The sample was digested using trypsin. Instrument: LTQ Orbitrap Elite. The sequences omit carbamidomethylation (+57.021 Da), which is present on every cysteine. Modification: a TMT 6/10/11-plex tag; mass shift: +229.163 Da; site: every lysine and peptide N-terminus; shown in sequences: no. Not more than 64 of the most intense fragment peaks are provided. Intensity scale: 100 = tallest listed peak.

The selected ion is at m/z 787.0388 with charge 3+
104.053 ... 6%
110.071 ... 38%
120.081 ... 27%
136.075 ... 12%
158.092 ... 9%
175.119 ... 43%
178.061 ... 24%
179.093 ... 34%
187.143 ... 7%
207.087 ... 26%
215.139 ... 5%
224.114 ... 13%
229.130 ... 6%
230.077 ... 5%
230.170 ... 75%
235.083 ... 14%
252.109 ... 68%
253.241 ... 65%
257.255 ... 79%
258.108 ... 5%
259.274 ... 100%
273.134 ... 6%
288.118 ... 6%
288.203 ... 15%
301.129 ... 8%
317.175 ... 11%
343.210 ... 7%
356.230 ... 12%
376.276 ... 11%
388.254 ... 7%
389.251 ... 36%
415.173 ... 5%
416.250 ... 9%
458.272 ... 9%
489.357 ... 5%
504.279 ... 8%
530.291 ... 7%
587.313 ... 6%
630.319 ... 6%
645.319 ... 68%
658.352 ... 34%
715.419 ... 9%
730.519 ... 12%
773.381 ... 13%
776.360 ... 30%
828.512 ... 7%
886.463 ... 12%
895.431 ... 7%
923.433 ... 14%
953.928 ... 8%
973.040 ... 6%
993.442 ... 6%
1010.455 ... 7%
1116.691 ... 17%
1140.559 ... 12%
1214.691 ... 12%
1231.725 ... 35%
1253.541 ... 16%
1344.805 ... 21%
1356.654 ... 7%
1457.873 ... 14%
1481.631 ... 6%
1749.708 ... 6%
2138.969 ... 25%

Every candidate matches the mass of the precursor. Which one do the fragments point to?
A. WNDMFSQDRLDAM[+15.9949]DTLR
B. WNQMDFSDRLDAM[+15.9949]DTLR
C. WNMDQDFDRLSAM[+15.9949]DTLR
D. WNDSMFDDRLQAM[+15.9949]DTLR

A fits best. Matched b and y ions stand at 11 for A, 8 for B, 7 for C and 8 for D.

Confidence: very high, 99%
Peak identities:
- 104.053: imm M
- 120.081: imm F
- 158.092: y1-NH3
- 175.119: y1
- 230.170: whole tag
- 288.203: y2
- 388.254: a1
- 389.251: y3
- 416.250: b1
- 504.279: y4
- 530.291: b2
- 587.313: y5-CH4SO
- 645.319: b3
- 658.352: y6-CH4SO
- 773.381: y7-CH4SO
- 776.360: b4
- 886.463: y8-CH4SO
- 895.431: a5
- 923.433: b5
- 993.442: b6-NH3
- 1010.455: b6
- 1253.541: b8